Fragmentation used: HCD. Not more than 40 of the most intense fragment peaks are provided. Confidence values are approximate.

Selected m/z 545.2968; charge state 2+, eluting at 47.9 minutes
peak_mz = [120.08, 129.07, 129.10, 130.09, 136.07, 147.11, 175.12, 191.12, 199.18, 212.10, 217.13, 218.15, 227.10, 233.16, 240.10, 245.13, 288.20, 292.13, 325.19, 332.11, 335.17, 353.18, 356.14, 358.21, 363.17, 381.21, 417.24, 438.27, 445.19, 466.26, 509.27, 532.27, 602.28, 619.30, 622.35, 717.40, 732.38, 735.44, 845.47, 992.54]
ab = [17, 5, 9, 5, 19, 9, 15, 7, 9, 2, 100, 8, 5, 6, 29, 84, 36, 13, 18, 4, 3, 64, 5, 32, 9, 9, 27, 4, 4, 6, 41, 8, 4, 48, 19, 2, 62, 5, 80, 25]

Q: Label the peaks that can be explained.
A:
immonium F: 120.08
y1: 175.12
a2: 217.13
b2: 245.13
y2: 288.20
int. SDE: 332.11
b3: 358.21
y3: 417.24
int. ISDE: 445.19
y4: 532.27
y5-17: 602.28
y5: 619.30
y6: 732.38
y7: 845.47
y8: 992.54

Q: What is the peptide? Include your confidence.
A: PFLISDELR
ID confidence: 99%

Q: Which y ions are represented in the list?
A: y1, y2, y3, y4, y5, y6, y7 and y8.

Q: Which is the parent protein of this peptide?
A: Cilia- and flagella-associated protein 300 (CFAP300, Q9BRQ4), residues 136 to 144.